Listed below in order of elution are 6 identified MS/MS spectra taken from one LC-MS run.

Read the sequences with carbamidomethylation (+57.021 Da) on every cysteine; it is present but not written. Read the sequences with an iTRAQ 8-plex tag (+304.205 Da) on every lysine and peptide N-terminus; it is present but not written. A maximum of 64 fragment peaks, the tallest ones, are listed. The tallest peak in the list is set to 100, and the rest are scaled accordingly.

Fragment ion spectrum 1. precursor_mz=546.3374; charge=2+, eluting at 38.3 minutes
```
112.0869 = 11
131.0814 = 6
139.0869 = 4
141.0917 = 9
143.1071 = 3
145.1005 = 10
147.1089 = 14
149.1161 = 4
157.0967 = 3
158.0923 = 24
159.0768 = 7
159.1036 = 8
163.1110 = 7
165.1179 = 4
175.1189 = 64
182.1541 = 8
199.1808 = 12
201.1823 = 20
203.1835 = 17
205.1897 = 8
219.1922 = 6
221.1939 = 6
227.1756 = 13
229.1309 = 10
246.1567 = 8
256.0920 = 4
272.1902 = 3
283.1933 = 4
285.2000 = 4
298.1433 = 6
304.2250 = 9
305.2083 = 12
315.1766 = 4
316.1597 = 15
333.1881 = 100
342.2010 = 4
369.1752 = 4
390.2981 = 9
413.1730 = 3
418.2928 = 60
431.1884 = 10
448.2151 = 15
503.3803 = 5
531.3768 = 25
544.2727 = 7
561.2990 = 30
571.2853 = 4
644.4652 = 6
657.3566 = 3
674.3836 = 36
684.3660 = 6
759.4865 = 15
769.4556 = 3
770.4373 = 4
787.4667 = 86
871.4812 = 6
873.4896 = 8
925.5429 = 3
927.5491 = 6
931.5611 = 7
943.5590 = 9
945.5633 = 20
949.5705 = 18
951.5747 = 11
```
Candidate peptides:
1) LILDSAR (very high)
Peaks accounted for: imm(R-NH3) = 112.0869; internal SA-CO = 131.0814; y1-NH3 = 158.0923; internal SA = 159.0768; y1 = 175.1189; internal IL-CO = 199.1808; internal IL = 227.1756; y2-NH3 = 229.1309; y2 = 246.1567; y3-H2O = 315.1766; y3-NH3 = 316.1597; y3 = 333.1881; internal ILD = 342.2010; a1 = 390.2981; b1 = 418.2928; y4-NH3 = 431.1884; y4 = 448.2151; a2 = 503.3803; b2 = 531.3768; y5-NH3 = 544.2727; y5 = 561.2990; b3 = 644.4652; y6-NH3 = 657.3566; y6 = 674.3836; b4 = 759.4865

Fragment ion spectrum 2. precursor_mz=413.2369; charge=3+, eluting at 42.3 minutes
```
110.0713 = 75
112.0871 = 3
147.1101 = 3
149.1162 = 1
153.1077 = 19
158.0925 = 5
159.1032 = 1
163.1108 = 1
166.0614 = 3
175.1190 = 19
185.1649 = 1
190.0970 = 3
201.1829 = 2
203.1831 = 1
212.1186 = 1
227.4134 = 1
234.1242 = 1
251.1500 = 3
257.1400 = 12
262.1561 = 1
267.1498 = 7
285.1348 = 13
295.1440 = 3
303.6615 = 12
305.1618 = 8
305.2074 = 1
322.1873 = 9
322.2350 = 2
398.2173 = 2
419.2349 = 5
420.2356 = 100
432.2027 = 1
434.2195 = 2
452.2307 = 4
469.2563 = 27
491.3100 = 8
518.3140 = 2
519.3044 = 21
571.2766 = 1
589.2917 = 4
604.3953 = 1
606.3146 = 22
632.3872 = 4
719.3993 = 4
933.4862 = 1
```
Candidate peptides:
1) DVIHFFR (very high)
Peaks accounted for: imm(H) = 110.0713; imm(R-NH3) = 112.0871; y1-NH3 = 158.0925; y1 = 175.1190; internal IH = 251.1500; internal HF-CO = 257.1400; internal HF = 285.1348; y4-NH3++ = 295.1440; y4++ = 303.6615; y2-NH3 = 305.1618; y2 = 322.1873; internal IHF = 398.2173; b1 = 420.2356; internal HFF = 432.2027; y3-NH3 = 452.2307; y3 = 469.2563; a2 = 491.3100; b2 = 519.3044; y4-NH3 = 589.2917; a3 = 604.3953; y4 = 606.3146; b3 = 632.3872; y5 = 719.3993

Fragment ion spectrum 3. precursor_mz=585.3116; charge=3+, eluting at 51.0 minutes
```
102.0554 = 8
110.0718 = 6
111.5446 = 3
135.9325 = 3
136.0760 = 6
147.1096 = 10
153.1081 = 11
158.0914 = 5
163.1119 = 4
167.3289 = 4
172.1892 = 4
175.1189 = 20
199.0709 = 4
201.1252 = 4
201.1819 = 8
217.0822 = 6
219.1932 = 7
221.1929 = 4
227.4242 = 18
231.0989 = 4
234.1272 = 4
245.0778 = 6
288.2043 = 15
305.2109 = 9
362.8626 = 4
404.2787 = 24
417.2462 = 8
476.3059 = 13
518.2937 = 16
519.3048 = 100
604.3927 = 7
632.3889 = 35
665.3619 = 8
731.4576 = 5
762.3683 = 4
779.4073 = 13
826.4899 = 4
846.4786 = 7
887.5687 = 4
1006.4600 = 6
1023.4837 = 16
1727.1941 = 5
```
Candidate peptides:
1) VDLVDENFTELR (very high)
Peaks accounted for: imm(E) = 102.0554; y1-NH3 = 158.0914; y1 = 175.1189; internal DE-CO = 217.0822; internal TE = 231.0989; internal DE = 245.0778; y2 = 288.2043; tag ion = 305.2109; b1 = 404.2787; y3 = 417.2462; y4 = 518.2937; b2 = 519.3048; a3 = 604.3927; b3 = 632.3889; y5 = 665.3619; b4 = 731.4576; y6-NH3 = 762.3683; y6 = 779.4073; b5 = 846.4786; y8-NH3 = 1006.4600; y8 = 1023.4837

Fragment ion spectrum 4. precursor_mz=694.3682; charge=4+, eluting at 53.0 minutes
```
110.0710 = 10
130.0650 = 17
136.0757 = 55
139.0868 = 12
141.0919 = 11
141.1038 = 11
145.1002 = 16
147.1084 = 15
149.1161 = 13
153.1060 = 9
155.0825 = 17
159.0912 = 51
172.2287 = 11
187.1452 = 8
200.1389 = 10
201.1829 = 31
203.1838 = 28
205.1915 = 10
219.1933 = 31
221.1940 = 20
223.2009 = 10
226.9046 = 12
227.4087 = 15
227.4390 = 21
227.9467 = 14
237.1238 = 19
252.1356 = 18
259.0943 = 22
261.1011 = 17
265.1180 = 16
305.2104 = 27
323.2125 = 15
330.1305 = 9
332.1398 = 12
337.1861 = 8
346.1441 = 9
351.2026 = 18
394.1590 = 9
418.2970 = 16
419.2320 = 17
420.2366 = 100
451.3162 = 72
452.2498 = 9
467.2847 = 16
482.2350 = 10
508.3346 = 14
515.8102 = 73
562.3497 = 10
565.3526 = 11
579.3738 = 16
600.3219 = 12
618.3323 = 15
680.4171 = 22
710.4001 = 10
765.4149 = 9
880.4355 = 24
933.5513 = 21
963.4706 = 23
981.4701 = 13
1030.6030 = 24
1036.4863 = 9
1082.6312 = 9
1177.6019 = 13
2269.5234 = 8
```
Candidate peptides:
1) DPTFDTITYEWAPPGVTQK (very high)
Peaks accounted for: imm(Y) = 136.0757; imm(W) = 159.0912; internal TY-CO = 237.1238; internal TY = 265.1180; tag ion = 305.2104; internal PPGV = 351.2026; internal TYE = 394.1590; b1 = 420.2366; y1 = 451.3162; internal PPGVT = 452.2498; y6++ = 467.2847; y7++ = 515.8102; y2-NH3 = 562.3497; y2 = 579.3738; b3-H2O = 600.3219; b3 = 618.3323; y3 = 680.4171; b4 = 765.4149; b5 = 880.4355; y6 = 933.5513; b6-H2O = 963.4706; b6 = 981.4701; y7 = 1030.6030; b8-H2O = 1177.6019

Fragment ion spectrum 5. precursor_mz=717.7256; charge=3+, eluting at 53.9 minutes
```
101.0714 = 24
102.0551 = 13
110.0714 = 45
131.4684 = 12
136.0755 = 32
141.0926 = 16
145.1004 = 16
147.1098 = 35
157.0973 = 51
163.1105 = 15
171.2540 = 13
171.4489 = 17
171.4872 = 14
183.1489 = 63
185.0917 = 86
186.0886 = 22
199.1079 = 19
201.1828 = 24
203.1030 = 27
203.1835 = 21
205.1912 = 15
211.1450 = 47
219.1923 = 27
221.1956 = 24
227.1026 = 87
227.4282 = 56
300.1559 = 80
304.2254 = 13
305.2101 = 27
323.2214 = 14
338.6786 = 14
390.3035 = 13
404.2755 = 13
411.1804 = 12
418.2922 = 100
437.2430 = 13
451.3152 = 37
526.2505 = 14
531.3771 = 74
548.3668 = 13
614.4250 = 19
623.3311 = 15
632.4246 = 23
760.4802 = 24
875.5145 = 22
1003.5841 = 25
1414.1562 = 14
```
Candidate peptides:
1) LLTQDQGQGGIPLPEPSP (very high)
Peaks accounted for: imm(Q) = 101.0714; imm(E) = 102.0551; y2-H2O = 185.0917; y2 = 203.1030; y3 = 300.1559; tag ion = 305.2101; a1 = 390.3035; y4-H2O = 411.1804; b1 = 418.2922; y5 = 526.2505; b2 = 531.3771; b3-H2O = 614.4250; b3 = 632.4246; b4 = 760.4802; b5 = 875.5145; b6 = 1003.5841

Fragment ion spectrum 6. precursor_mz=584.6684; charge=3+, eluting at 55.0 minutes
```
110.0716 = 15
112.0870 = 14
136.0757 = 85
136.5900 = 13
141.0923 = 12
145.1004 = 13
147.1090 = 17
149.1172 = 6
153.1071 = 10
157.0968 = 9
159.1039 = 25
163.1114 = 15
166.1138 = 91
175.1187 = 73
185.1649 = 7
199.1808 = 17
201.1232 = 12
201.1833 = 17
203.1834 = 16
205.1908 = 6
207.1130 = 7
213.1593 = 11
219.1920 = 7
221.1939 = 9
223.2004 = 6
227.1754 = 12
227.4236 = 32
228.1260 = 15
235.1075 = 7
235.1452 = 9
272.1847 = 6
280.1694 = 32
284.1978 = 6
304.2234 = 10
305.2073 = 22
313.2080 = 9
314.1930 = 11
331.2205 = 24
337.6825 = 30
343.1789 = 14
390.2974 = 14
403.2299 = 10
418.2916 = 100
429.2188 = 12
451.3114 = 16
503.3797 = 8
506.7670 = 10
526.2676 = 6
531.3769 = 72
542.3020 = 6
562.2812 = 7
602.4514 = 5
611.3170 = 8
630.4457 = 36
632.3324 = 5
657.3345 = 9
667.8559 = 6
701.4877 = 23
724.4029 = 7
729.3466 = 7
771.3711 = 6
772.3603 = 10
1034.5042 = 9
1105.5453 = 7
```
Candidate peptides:
1) LIVAYVDDLDRR (very high)
Peaks accounted for: imm(R-NH3) = 112.0870; imm(Y) = 136.0757; y2++ = 166.1138; y1 = 175.1187; internal IV-CO = 185.1649; internal AY-CO = 207.1130; internal IV = 213.1593; internal AY = 235.1075; y4++ = 280.1694; internal IVA = 284.1978; y2-H2O = 313.2080; y2-NH3 = 314.1930; y2 = 331.2205; y5++ = 337.6825; a1 = 390.2974; b1 = 418.2916; y3-NH3 = 429.2188; a2 = 503.3797; y8++ = 526.2676; b2 = 531.3769; y4-NH3 = 542.3020; a3 = 602.4514; y10++ = 611.3170; b3 = 630.4457; y5-NH3 = 657.3345; y11++ = 667.8559; b4 = 701.4877; y6-H2O = 771.3711; y6-NH3 = 772.3603

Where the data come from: organism=Capra hircus. Recorded for this sample: strain: Anhui white goat; material: ovary; itraq mix: prepubertal and pubertal ovaries. The proteins had been digested by trypsin. The instrument in this experiment was Q Exactive HF.